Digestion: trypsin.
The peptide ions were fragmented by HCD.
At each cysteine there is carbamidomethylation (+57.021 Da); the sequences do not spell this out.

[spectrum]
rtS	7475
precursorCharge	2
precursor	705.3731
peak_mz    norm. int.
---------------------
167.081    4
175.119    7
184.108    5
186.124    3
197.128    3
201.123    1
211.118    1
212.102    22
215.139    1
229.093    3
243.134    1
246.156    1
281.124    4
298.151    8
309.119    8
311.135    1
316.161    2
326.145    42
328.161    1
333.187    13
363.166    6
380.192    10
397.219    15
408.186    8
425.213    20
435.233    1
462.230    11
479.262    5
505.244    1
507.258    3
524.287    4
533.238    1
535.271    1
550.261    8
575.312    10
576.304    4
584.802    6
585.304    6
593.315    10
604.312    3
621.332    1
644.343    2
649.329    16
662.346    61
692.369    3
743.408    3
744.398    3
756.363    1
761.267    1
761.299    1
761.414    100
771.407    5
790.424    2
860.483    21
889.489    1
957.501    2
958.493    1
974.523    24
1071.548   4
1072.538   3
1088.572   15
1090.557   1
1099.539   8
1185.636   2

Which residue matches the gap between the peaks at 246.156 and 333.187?
Taking the difference yields 87.031, in agreement with serine (S), residue mass 87.032.

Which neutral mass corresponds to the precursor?
Evaluating 2 × (m/z − 1.00728) gives 1408.732 Da.

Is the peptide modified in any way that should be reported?
Yes, report cyclisation to pyroglutamate on the N-terminus.

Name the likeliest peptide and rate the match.
* [-17.0265]-QIPNNVVSLESAR 99%

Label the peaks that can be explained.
[(175.119, "y1"), (184.108, "internal-PN-CO"), (197.128, "a2"), (201.123, "internal-SL"), (212.102, "internal-PN"), (215.139, "internal-LE-CO"), (229.093, "internal-NN"), (243.134, "internal-LE"), (246.156, "y2"), (316.161, "y3-NH3"), (326.145, "internal-PNN"), (328.161, "internal-NNV"), (333.187, "y3"), (425.213, "internal-PNNV"), (462.230, "y4"), (533.238, "b5-NH3"), (550.261, "b5"), (575.312, "y5"), (584.802, "y11-NH3(2+)"), (585.304, "y11-NH3(2+) isotope"), (593.315, "y11(2+)"), (621.332, "a6"), (649.329, "b6"), (662.346, "y6"), (743.408, "y7-H2O"), (761.414, "y7"), (860.483, "y8"), (957.501, "y9-NH3"), (974.523, "y9"), (1071.548, "y10-NH3"), (1088.572, "y10")]

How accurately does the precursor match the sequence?
Taking 705.3728 as the calculated m/z, the error equals +0.4 ppm.

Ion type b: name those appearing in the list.
b5 and b6.